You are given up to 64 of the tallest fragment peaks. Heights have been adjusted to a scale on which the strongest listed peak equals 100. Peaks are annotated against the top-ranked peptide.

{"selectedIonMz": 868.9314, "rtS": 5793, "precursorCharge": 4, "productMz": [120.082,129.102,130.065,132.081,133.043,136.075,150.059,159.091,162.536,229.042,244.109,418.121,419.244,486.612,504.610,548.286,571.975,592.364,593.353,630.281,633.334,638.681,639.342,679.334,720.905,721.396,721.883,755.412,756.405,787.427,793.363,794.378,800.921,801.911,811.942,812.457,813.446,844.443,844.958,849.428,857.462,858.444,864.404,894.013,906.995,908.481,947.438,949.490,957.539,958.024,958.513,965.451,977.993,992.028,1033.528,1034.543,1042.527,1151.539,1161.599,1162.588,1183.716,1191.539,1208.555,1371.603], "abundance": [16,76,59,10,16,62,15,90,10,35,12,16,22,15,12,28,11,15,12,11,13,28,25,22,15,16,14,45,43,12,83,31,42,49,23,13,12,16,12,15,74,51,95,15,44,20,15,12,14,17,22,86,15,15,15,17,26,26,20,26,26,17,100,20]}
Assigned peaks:
150.059,y1
419.244,y3
548.286,y4
679.334,y5
793.363,y6
864.404,y7
965.451,y8
1151.539,y9
1208.555,y10
1371.603,y11
1183.716,b11
592.364,b11(2+)
720.905,b13(2+)
800.921,b14(2+)
857.462,b15(2+)
571.975,b15(3+)
906.995,b16(2+)
638.681,b17(3+)
1161.599,b21(2+)
947.438,y8-18
1191.539,y10-17
992.028,b18-18(2+)
244.109,int. GW
418.121,int. PC[Carbamidomethyl]C[Carbamidomethyl]
133.043,Imm-C(cam)
136.075,Imm-Y
159.091,Imm-W
Candidates: {"KVVVSNRLVTSPC[Carbamidomethyl]C[Carbamidomethyl]IVTSTYGWTANMERIM": "99%"}
Mass error: -4.9 ppm; Share of listed intensity explained: 55%; Protein: Heat shock protein HSP 90-alpha (HSP90AA1, P07900); Protein positions: 585-614; Taxon: Homo sapiens; Observed mass: 3471.696 Da

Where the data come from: Taxonomy: Homo sapiens. Conditions of this sample: material: frontal cortex; clinical group: Alzheimer's disease. The sample was digested using Lys-N. Which instrument and fragmentation? Orbitrap Eclipse and HCD.